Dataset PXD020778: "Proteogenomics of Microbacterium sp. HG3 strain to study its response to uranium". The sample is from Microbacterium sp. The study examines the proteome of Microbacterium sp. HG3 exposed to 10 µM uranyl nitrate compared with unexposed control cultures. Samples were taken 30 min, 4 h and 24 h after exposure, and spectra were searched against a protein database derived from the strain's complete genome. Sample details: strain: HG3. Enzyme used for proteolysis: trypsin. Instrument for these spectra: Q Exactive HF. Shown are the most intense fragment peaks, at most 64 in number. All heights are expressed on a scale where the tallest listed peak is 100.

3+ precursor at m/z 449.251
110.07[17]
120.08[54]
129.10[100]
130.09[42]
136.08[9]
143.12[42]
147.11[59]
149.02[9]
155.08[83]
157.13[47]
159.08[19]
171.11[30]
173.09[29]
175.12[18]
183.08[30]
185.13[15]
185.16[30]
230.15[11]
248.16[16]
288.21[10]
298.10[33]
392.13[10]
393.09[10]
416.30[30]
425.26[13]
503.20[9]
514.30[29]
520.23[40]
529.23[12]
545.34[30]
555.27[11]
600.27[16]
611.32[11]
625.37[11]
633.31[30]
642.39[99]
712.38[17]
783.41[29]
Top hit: KMMEIAPELRK
Confidence: almost certain
Modifications: none
Elemental formula: C58H104N16O16S2
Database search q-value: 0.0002
Precursor neutral mass: 1344.731 Da
Fragment matches:
ion	m/z
y1-H2O	129.10
y1-NH3	130.09
y1	147.11
y3	416.30
b4-NH3	503.20
b4	520.23
y4	545.34
y5-NH3	625.37
b5	633.31
y5	642.39